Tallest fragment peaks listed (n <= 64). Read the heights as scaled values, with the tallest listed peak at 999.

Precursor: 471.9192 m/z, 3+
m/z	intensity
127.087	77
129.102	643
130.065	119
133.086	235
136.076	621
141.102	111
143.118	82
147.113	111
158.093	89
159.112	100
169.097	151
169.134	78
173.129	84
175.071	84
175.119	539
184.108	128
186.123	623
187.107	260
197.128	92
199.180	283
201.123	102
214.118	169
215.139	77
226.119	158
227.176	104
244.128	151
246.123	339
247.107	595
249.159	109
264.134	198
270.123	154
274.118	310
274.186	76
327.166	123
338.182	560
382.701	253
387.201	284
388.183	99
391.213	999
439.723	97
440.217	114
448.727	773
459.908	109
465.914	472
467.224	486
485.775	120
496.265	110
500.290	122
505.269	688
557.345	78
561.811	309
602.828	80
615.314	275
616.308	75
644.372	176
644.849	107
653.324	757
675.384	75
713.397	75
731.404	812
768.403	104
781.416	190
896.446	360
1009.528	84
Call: QYLLDKK[Carboxymethyl]EYR (more likely than not, 75%); alternatively something unlisted (less likely, 25%)
Ion assignments:
ion	m/z
Y immonium	136.076
y1-NH3	158.093
y1	175.119
int. LL-CO	199.180
int. LL	227.176
int. DK	244.128
a2	264.134
b2-H2O	274.118
y4++	327.166
y2	338.182
y5-NH3++	382.701
b3-H2O	387.201
b3-NH3	388.183
y5++	391.213
y6-H2O++	439.723
y6-NH3++	440.217
y6++	448.727
prec-H2O+++	465.914
y3	467.224
y7-H2O++	496.265
b4-H2O	500.290
y7++	505.269
y8++	561.811
b5-H2O	615.314
y4	653.324
y5	781.416
y6	896.446
y7	1009.528

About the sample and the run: Material from Homo sapiens was analysed. Recorded for this sample: material: lens fiber cells; extract: urea-insoluble fraction; lens region: inner nucleus. The peptides result from digestion with trypsin. Run on Q Exactive, fragmented with HCD.